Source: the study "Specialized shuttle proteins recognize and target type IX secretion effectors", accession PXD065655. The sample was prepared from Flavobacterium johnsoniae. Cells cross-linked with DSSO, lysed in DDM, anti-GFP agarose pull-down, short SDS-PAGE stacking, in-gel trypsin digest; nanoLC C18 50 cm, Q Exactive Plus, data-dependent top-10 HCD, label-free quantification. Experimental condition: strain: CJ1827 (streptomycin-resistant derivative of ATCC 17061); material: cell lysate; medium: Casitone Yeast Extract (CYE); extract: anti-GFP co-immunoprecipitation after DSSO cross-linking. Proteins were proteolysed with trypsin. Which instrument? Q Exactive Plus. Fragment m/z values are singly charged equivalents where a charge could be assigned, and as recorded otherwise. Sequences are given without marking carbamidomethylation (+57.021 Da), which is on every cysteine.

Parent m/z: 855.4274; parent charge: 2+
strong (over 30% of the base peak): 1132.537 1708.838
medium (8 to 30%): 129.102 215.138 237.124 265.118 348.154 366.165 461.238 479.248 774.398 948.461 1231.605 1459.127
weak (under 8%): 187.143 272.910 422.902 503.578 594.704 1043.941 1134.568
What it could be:
1. TYTIVPEDEEVTVSK 90%
PTMs: none | Elemental formula: C75H120N16O29 | Explained intensity: 66% | Bonds covered: 4 of 14 | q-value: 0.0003 | Precursor neutral mass: 1708.840 Da
Assignments: y1-H2O 129.102, int. TI-CO 187.143, int. TI 215.138, a2 237.124, b2 265.118, b3-H2O 348.154, b3 366.165, b4-H2O 461.238, b4 479.248, y10 1132.537, y11 1231.605